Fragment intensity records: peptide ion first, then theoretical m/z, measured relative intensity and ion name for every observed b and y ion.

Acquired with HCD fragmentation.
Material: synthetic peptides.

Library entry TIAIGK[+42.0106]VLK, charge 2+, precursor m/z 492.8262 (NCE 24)
mz:147.113 int:1 y(1)
mz:215.139 int:31 b(2)
mz:286.176 int:13 b(3)
mz:385.760 int:2 y(7)(2+)
mz:399.260 int:2 b(4)
mz:442.302 int:2 y(8)(2+)
mz:586.392 int:18 y(5)
mz:699.476 int:16 y(6)
mz:770.513 int:100 y(7)

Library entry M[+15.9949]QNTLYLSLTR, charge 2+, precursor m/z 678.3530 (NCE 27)
mz:175.119 int:10 y(1)
mz:276.101 int:60 b(2)
mz:276.167 int:14 y(2)
mz:389.251 int:15 y(3)
mz:390.144 int:23 b(3)
mz:476.283 int:59 y(4)
mz:491.192 int:22 b(4)
mz:589.367 int:61 y(5)
mz:604.276 int:10 b(5)
mz:752.430 int:100 y(6)
mz:767.339 int:5 b(6)
mz:865.514 int:47 y(7)
mz:880.423 int:3 b(7)
mz:966.562 int:45 y(8)
mz:1080.605 int:71 y(9)
mz:1208.663 int:6 y(10)

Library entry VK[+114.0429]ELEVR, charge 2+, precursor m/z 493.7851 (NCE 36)
mz:175.119 int:23 y(1)
mz:274.187 int:37 y(2)
mz:342.214 int:2 b(2)
mz:403.230 int:10 y(3)
mz:444.251 int:7 y(6)(2+)
mz:471.256 int:3 b(3)
mz:516.314 int:34 y(4)
mz:645.357 int:100 y(5)
mz:713.383 int:2 b(5)
mz:887.495 int:37 y(6)

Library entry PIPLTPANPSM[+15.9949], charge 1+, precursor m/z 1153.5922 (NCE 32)
mz:211.144 int:24 b(2)
mz:253.085 int:6 y(2)
mz:308.197 int:11 b(3)
mz:350.138 int:89 y(3)
mz:421.281 int:11 b(4)
mz:464.181 int:25 y(4)
mz:522.329 int:26 b(5)
mz:632.271 int:100 y(6)
mz:690.419 int:8 b(7)
mz:733.319 int:19 y(7)
mz:804.461 int:19 b(8)
mz:943.455 int:40 y(9)

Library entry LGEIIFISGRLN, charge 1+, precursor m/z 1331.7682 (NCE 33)
mz:171.113 int:7 b(2)
mz:300.155 int:70 b(3)
mz:413.239 int:83 b(4)
mz:459.267 int:12 y(4)
mz:526.324 int:35 b(5)
mz:546.299 int:11 y(5)
mz:659.383 int:7 y(6)
mz:673.392 int:53 b(6)
mz:786.476 int:12 b(7)
mz:806.452 int:15 y(7)
mz:919.536 int:9 y(8)
mz:1032.620 int:44 y(9)
mz:1086.631 int:100 b(10)
mz:1199.715 int:49 b(11)

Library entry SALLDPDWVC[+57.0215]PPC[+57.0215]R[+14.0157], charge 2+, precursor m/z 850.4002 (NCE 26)
mz:159.076 int:6 b(2)
mz:189.135 int:2 y(1)
mz:272.160 int:44 b(3)
mz:385.245 int:12 b(4)
mz:446.218 int:2 y(3)
mz:500.271 int:22 b(5)
mz:543.271 int:47 y(4)
mz:600.768 int:42 y(9)(2+)
mz:658.282 int:13 y(10)(2+)
mz:703.301 int:38 y(5)
mz:714.824 int:4 y(11)(2+)
mz:771.366 int:5 y(12)(2+)
mz:802.370 int:21 y(6)
mz:898.430 int:7 b(8)
mz:988.449 int:12 y(7)
mz:997.499 int:8 b(9)
mz:1103.476 int:5 y(8)
mz:1157.530 int:7 b(10)
mz:1200.529 int:100 y(9)
mz:1315.556 int:37 y(10)
mz:1428.640 int:6 y(11)

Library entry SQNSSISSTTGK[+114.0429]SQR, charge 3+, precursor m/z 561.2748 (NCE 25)
mz:175.119 int:2 y(1)
mz:216.098 int:54 b(2)
mz:303.178 int:2 y(2)
mz:330.141 int:4 b(3)
mz:345.188 int:3 y(5)(2+)
mz:390.210 int:9 y(3)
mz:395.712 int:8 y(6)(2+)
mz:417.173 int:3 b(4)
mz:446.236 int:4 y(7)(2+)
mz:489.752 int:4 y(8)(2+)
mz:533.268 int:14 y(9)(2+)
mz:589.810 int:8 y(10)(2+)
mz:632.347 int:4 y(4)
mz:633.326 int:19 y(11)(2+)
mz:676.842 int:26 y(12)(2+)
mz:689.369 int:20 y(5)
mz:733.863 int:100 y(13)(2+)
mz:790.417 int:15 y(6)
mz:891.464 int:6 y(7)
mz:978.496 int:8 y(8)
mz:1065.528 int:16 y(9)
mz:1178.612 int:3 y(10)

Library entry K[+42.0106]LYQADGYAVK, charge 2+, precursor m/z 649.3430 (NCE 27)
mz:147.113 int:11 y(1)
mz:246.181 int:7 y(2)
mz:284.197 int:69 b(2)
mz:317.218 int:10 y(3)
mz:447.260 int:28 b(3)
mz:480.282 int:2 y(4)
mz:507.748 int:5 y(9)(2+)
mz:537.303 int:20 y(5)
mz:575.319 int:7 b(4)
mz:646.356 int:2 b(5)
mz:652.330 int:19 y(6)
mz:723.367 int:39 y(7)
mz:761.383 int:2 b(6)
mz:851.426 int:29 y(8)
mz:981.468 int:2 b(8)
mz:1014.489 int:100 y(9)
mz:1052.505 int:2 b(9)
mz:1127.573 int:13 y(10)

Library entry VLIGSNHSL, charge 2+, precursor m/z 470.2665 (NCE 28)
mz:213.160 int:58 b(2)
mz:326.244 int:2 b(3)
mz:356.193 int:7 y(3)
mz:364.190 int:14 y(7)(2+)
mz:420.732 int:2 y(8)(2+)
mz:557.268 int:7 y(5)
mz:614.289 int:69 y(6)
mz:727.373 int:100 y(7)
mz:840.457 int:12 y(8)

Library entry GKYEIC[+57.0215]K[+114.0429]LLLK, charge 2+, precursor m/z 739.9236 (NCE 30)
mz:147.113 int:55 y(1)
mz:186.124 int:87 b(2)
mz:260.197 int:58 y(2)
mz:349.187 int:43 b(3)
mz:373.281 int:25 y(3)
mz:478.230 int:36 b(4)
mz:486.365 int:20 y(4)
mz:501.312 int:8 y(7)(2+)
mz:553.787 int:11 b(8)(2+)
mz:591.314 int:30 b(5)
mz:610.329 int:15 b(9)(2+)
mz:647.365 int:31 y(9)(2+)
mz:666.871 int:10 b(10)(2+)
mz:711.413 int:28 y(10)(2+)
mz:728.503 int:22 y(5)
mz:751.344 int:12 b(6)
mz:888.534 int:100 y(6)
mz:993.482 int:20 b(7)
mz:1001.618 int:84 y(7)
mz:1106.566 int:25 b(8)
mz:1130.660 int:83 y(8)
mz:1219.650 int:37 b(9)
mz:1293.724 int:87 y(9)
mz:1332.734 int:20 b(10)

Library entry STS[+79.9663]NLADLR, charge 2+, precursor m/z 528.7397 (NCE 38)
mz:175.119 int:16 y(1)
mz:189.087 int:9 b(2)
mz:288.203 int:100 y(2)
mz:403.230 int:21 y(3)
mz:474.267 int:44 y(4)
mz:587.351 int:21 y(5)
mz:701.394 int:11 y(6)
mz:868.392 int:2 y(7)

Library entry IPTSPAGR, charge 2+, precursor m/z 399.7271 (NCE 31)
mz:175.119 int:4 y(1)
mz:200.619 int:9 y(4)(2+)
mz:211.144 int:7 b(2)
mz:232.140 int:2 y(2)
mz:244.135 int:2 y(5)(2+)
mz:303.178 int:4 y(3)
mz:343.185 int:68 y(7)(2+)
mz:400.230 int:47 y(4)
mz:487.262 int:75 y(5)
mz:588.310 int:100 y(6)
mz:685.363 int:45 y(7)

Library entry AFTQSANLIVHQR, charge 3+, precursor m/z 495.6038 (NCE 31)
mz:175.119 int:10 y(1)
mz:219.113 int:28 b(2)
mz:220.622 int:7 y(3)(2+)
mz:270.156 int:8 y(4)(2+)
mz:303.178 int:18 y(2)
mz:320.160 int:5 b(3)
mz:326.698 int:5 y(5)(2+)
mz:383.240 int:4 y(6)(2+)
mz:440.236 int:55 y(3)
mz:475.780 int:9 y(8)(2+)
mz:519.296 int:35 y(9)(2+)
mz:539.305 int:100 y(4)
mz:583.325 int:11 y(10)(2+)
mz:633.849 int:23 y(11)(2+)
mz:652.389 int:51 y(5)
mz:707.383 int:1 y(12)(2+)
mz:765.473 int:16 y(6)
mz:879.516 int:19 y(7)
mz:950.553 int:12 y(8)
mz:1037.585 int:32 y(9)